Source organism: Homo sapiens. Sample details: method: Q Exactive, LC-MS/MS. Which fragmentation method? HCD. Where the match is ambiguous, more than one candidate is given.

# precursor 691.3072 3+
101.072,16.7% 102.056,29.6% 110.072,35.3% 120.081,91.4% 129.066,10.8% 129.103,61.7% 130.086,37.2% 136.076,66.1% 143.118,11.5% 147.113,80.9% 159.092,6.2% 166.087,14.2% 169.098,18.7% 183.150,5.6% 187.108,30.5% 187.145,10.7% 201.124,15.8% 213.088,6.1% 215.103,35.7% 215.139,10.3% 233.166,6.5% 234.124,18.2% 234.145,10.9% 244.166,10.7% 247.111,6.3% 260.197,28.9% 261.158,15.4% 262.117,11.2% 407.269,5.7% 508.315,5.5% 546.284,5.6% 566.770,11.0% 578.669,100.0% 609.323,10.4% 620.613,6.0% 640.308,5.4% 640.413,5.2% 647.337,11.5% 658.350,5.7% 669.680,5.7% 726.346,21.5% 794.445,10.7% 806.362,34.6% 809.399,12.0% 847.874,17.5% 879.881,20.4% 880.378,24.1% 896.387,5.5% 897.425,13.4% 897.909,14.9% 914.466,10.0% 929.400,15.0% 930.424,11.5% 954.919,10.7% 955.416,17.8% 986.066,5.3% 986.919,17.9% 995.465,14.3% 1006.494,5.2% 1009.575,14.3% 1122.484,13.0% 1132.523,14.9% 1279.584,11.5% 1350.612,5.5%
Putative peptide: VDVM[Oxidation]C[Carbamidomethyl]TAFHDNEETFLK
Posterior probability: 99%
Modifications: oxidation on M4 and carbamidomethylation on C5
Chemical formula: C89H134N22O31S2
Theoretical neutral mass: 2070.9027 Da
Precursor error: -1.4 ppm
Share of listed intensity explained: 54%
Bond coverage: 13 of 16
Precursor neutral mass: 2070.900 Da
Fragment annotation: 102.056 = immonium E; 110.072 = immonium H; 120.081 = immonium F; 129.103 = y1-H2O+; 130.086 = y1-NH3+; 147.113 = y1+; 187.108 = a2+; 215.103 = b2+; 247.111 = VM[Oxidation] internal; 260.197 = y2+; 407.269 = y3+; 508.315 = y4+; 566.770 = y9++; 640.308 = y10++; 726.346 = y12++; 806.362 = y13++; 847.874 = y14-CH4SO++; 879.881 = y14++; 880.378 = y14++ isotope; 929.400 = y15++; 986.919 = y16++; 995.465 = y8+; 1132.523 = y9+; 1279.584 = y10+; 1350.612 = y11+